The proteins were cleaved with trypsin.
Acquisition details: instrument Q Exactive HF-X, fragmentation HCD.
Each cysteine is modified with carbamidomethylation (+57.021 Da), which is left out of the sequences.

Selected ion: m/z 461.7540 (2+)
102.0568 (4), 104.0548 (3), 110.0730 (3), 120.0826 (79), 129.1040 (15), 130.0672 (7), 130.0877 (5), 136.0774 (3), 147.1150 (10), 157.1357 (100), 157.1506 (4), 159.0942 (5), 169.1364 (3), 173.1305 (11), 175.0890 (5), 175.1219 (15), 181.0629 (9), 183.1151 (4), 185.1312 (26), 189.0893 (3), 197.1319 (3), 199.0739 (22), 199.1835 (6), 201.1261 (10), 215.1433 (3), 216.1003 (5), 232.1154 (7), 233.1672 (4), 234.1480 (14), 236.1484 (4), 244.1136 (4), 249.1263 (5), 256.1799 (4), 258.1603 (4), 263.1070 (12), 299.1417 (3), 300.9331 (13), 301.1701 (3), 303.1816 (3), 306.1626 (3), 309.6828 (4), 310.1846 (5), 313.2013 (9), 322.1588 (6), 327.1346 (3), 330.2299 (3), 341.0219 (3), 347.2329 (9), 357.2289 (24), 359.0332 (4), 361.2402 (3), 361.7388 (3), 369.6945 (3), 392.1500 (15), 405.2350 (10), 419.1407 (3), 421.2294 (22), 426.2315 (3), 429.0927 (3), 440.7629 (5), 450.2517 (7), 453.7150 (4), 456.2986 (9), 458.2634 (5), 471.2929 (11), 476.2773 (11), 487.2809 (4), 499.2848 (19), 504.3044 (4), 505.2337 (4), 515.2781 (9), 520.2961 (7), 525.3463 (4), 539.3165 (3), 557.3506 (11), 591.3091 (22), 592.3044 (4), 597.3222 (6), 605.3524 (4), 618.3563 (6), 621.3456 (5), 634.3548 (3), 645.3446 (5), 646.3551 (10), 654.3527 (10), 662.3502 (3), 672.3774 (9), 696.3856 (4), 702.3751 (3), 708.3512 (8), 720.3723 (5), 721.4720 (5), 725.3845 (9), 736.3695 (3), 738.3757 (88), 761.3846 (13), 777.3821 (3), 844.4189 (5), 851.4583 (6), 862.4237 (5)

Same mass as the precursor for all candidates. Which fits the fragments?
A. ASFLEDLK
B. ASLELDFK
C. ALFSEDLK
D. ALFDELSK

Candidate D. b and y ions that find a matching peak: 3 for A, 3 for B, 6 for C and 9 for D.

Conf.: high, 99%
Peak identities: 102.06 [Imm-E] | 120.08 [Imm-F] | 129.10 [y1-H2O] | 130.09 [y1-NH3] | 147.12 [y1] | 157.14 [a2] | 173.13 [int LS-CO] | 183.12 [int LS-H2O] | 185.13 [b2] | 201.13 [int LS] | 234.15 [y2] | 263.11 [int FD] | 347.23 [y3] | 369.69 [y6++] | 392.15 [int FDE] | 426.23 [y7++] | 458.26 [y4-H2O] | 476.28 [y4] | 505.23 [int LFDE] | 591.31 [y5] | 720.37 [y6-H2O] | 738.38 [y6] | 851.46 [y7]
Likely co-fragmented peptide: RVGWFDTVVM[Oxidation]R, 3+, precursor 461.25. Ions: 175.12 [y1] | 256.18 [b2] | 313.20 [b3] | 322.16 [y2] | 421.23 [y3] | 499.28 [b4] | 520.30 [y4] | 621.35 [y5] | 646.36 [b5] | 736.37 [y6] | 761.38 [b6]